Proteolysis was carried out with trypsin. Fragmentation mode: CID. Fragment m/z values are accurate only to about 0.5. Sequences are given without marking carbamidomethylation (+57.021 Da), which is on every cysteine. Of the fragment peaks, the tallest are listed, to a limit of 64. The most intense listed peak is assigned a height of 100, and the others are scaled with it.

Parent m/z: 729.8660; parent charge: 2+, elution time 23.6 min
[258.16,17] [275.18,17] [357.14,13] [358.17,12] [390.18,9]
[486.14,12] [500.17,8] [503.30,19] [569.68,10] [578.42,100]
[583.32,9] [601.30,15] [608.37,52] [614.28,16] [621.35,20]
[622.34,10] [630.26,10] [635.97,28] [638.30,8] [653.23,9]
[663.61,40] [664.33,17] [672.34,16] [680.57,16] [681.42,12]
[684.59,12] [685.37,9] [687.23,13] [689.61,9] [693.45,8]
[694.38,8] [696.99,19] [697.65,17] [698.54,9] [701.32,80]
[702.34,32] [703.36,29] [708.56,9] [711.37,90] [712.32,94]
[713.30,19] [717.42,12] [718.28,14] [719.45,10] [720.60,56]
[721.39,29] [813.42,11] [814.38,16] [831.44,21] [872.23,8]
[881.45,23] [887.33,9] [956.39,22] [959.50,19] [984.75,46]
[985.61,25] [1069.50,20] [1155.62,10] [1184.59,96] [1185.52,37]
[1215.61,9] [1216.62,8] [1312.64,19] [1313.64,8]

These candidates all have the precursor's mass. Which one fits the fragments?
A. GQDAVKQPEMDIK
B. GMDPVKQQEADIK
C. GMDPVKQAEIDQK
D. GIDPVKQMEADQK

Candidate C. b and y ions matched to peaks: 2 for A, 9 for B, 15 for C and 8 for D.

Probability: 0.99
Fragment matches: {"578.42": "y10++", "1184.59": "b11+", "701.32": "y12++", "720.60": "prec-H2O++", "1185.52": "b11+ M+1", "703.36": "y6+", "635.97": "y11++", "956.39": "b9+", "831.44": "y7+", "1069.50": "b10+", "503.30": "y4+", "959.50": "y8+", "1312.64": "b12+", "275.18": "y2+", "258.16": "y2-NH3+", "614.28": "y5-H2O+", "814.38": "y7-NH3+", "813.42": "y7-H2O+", "1155.62": "y10+", "390.18": "y3+", "1313.64": "b12+ M+1", "500.17": "b5+"}